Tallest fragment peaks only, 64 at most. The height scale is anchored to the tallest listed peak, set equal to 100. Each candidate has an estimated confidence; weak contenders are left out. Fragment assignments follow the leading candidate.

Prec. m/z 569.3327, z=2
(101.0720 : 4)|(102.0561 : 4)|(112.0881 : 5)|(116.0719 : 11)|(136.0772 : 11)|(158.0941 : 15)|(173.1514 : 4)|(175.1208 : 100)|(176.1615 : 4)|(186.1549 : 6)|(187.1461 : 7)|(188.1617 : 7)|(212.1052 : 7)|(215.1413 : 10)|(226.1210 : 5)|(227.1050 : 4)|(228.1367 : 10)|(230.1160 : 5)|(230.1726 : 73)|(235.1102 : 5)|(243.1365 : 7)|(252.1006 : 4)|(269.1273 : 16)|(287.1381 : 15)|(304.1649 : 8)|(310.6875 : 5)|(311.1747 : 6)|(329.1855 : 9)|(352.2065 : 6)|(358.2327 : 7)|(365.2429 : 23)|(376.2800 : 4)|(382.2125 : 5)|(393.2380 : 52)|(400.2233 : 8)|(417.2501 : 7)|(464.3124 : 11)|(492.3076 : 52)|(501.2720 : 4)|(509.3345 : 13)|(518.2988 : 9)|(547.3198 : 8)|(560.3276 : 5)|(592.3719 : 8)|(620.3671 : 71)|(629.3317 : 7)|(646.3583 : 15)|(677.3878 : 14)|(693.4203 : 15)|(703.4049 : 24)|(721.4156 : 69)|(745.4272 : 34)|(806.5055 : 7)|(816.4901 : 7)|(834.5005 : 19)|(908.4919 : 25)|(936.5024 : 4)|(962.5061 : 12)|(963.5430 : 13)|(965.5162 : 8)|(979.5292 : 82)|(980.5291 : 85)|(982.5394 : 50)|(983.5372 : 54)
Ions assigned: [(175.1208, "y1 +R"), (304.1649, "y2 +E"), (417.2501, "y3 +L"), (518.2988, "y4 +T"), (646.3583, "y5 +Q"), (745.4272, "y6 +V"), (393.2380, "b1 +(tmt)-Y"), (492.3076, "b2 +V"), (620.3671, "b3 +Q"), (721.4156, "b4 +T"), (834.5005, "b5 +L"), (963.5430, "b6 +E"), (158.0941, "y1-NH3"), (287.1381, "y2-NH3"), (400.2233, "y3-NH3"), (501.2720, "y4-NH3"), (629.3317, "y5-NH3"), (703.4049, "b4-H2O"), (816.4901, "b5-H2O"), (365.2429, "a1"), (464.3124, "a2"), (592.3719, "a3"), (693.4203, "a4"), (806.5055, "a5"), (560.3276, "p-H2O++"), (187.1461, "int TL-CO"), (212.1052, "int QT-H2O"), (215.1413, "int TL"), (228.1367, "int VQ"), (230.1160, "int QT"), (243.1365, "int LE"), (311.1747, "int VQT-H2O"), (329.1855, "int VQT"), (101.0720, "imm(Q)"), (102.0561, "imm(E)"), (112.0881, "imm(R-NH3)"), (136.0772, "imm(Y)"), (230.1726, "intact tag")]
Proposed sequence: (tmt)-YVQTLER
Confidence: 99%
Runners-up: none found
PTMs: a TMT 6/10/11-plex tag on the N-terminus | Bond coverage: 6 of 6 | From protein: Glycerol operon regulatory protein (Dhaf_4386, B8FVI9) | Protein positions: 5-11 | Stretches of unproven order: none

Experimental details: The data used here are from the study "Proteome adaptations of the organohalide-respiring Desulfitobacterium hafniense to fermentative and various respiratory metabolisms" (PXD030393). Sample from Desulfitobacterium hafniense DCB-2. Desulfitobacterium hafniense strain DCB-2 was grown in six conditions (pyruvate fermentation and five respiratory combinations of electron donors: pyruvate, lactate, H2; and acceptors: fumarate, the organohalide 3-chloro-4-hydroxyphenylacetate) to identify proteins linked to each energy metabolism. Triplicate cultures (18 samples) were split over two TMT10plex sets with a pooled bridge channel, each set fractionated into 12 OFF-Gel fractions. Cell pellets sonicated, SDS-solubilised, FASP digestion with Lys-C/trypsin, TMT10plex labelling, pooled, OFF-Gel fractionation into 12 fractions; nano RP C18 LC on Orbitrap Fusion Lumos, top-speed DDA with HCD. The sample: strain: DCB-2; material: cells; extract: OFF-Gel peptide fraction; fraction: 07. The digesting enzyme was trypsin. MS instrument: Orbitrap Fusion Lumos | fragmentation: HCD.